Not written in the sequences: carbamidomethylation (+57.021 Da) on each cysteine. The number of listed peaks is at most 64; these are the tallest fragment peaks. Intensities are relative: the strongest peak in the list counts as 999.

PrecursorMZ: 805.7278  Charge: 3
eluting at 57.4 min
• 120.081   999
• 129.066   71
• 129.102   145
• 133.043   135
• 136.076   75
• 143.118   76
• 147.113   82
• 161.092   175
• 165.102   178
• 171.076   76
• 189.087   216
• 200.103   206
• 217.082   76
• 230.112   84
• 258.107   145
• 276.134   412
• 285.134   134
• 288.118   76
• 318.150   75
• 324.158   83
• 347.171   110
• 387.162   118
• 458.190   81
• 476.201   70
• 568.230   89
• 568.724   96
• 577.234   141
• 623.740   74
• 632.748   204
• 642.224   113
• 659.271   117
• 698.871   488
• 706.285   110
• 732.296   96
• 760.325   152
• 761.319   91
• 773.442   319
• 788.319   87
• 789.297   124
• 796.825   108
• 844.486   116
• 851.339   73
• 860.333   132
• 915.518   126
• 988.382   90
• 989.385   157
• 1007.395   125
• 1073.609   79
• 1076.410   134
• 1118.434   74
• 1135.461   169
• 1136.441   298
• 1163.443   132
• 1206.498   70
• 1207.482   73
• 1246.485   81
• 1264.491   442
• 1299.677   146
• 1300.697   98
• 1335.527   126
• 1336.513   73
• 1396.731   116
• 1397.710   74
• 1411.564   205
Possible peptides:
1) GIM[Oxidation]TTAANENPPESAAAPTSDLLK: probable
Modifications: oxidation on M3 | Formula: C101H167N27O39S | Calculated monoisotopic mass: 2414.1635 Da | Mass error: -0.8 ppm | Explained intensity: 18% | Bond coverage: 7 of 23 | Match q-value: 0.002 | Neutral mass: 2414.162 Da | Order taken from the database: G1-M3, T4-N10, P12-A15, P18-L23
Interpreted peaks: 698.87: y14²⁺, 773.44: y7, 1299.68: y13, 129.10: y1-H2O, 915.52: y9, 844.49: y8, 1396.73: y14, 147.11: y1, 143.12: a2, 318.15: b3

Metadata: Material from Dicentrarchus labrax was analysed. The study characterises the serum proteome of European sea bass by shotgun proteomics and compares serum from fish vaccinated against red-spotted grouper nervous necrosis nodavirus (RGNNV) with serum from unvaccinated fish. Experimental condition: material: blood serum. The protease used was trypsin. Mass spectrometer: Orbitrap Exploris 480.